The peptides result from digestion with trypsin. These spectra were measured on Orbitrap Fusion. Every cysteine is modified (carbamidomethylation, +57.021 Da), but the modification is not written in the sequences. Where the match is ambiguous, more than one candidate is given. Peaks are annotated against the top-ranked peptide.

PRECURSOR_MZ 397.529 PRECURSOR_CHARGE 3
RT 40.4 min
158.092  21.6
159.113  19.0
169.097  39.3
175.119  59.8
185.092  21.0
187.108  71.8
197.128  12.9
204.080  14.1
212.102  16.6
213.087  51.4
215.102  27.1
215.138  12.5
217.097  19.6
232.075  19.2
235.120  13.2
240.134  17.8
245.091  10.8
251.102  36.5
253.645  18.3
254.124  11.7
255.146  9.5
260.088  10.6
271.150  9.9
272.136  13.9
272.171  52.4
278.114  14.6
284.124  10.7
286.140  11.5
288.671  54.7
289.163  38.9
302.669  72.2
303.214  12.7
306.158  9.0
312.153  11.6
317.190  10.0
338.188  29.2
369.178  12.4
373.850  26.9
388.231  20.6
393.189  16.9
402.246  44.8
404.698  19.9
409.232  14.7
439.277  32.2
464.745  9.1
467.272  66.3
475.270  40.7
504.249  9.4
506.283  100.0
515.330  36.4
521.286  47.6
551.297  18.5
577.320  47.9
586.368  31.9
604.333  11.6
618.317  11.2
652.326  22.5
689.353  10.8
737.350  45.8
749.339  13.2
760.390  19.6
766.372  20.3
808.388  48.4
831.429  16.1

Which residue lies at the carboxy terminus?
R, arginine.

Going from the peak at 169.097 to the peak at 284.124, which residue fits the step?
The distance between the peaks is 115.027, which fits the residue mass of aspartate (D), 115.027.

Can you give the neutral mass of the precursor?
1189.565 Da, i.e. (m/z − 1.00728) × 3.

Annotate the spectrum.
175.119 y1
272.171 y2
409.232 y3
506.283 y4
253.645 y4^2
577.320 y5
289.163 y5^2
737.350 y6
369.178 y6^2
808.388 y7
404.698 y7^2
373.850 y10^3
169.097 b2
284.124 b3
158.092 y1-NH3
255.146 y2-NH3
286.140 DVA internal
306.158 APH internal
312.153 PDV internal

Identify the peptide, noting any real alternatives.
1. APDVACAPHPR	firm, 99%
Probably mixed in: FNPAAAGEEKR (3+, m/z 397.20): y2 303.214, y5 618.317, y6 689.353, y7 760.390, y8 831.429